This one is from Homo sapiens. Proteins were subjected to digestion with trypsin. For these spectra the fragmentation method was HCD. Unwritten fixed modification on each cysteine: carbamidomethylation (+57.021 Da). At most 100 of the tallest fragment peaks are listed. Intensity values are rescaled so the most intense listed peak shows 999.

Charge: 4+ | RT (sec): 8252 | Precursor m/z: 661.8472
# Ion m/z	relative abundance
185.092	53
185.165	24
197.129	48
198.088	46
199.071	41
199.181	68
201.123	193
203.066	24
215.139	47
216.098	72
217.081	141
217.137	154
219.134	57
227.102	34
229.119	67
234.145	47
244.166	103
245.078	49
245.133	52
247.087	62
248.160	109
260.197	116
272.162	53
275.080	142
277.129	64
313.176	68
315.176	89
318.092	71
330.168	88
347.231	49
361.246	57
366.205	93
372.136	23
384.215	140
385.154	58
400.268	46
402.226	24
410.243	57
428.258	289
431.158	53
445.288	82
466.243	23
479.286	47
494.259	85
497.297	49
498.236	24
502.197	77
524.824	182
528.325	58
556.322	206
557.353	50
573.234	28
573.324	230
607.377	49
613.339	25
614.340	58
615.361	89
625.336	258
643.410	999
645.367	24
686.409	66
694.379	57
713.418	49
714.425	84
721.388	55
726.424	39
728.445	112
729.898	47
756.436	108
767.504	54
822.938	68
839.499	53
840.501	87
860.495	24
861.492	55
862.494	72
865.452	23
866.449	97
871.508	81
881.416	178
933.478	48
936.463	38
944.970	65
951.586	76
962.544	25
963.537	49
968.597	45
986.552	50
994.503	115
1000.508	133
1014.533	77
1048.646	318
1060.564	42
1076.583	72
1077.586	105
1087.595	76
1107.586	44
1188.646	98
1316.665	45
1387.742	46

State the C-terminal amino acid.
Lysine (K).

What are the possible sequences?
RSALQSIN[+0.9840]EWAAQTTDGKLPEVTK
Conf.: high

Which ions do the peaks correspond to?
y2: 248.160
y3: 347.231
y5: 573.324
y6: 686.409
y9: 986.552
y10: 1087.595
y11: 1188.646
y13: 1387.742
y13^2: 694.379
y14^2: 729.898
y15^2: 822.938
y17^2: 944.970
b3: 315.176
b4: 428.258
b5: 556.322
b7: 756.436
b9: 1000.508
y14-17^2: 721.388
y17-17^2: 936.463
b6-18: 625.336
b6-18^2: 313.176
a4: 400.268
a5: 528.325
a7: 728.445
internal-SAL: 272.162
internal-EVT: 330.168
internal-N[+0.9840]EW: 431.158
internal-N[+0.9840]EWA: 502.197

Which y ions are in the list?
y2, y3, y5, y6, y9, y10, y11, y13, y14, y15 and y17.

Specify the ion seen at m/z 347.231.
It is y3 at m/z 347.231: the last 3 residues (VTK), charge 1+.

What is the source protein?
Serpin H1 (SERPINH1, P50454), residues 167 to 190.

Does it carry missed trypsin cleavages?
It contains 2, located after R1 and K18.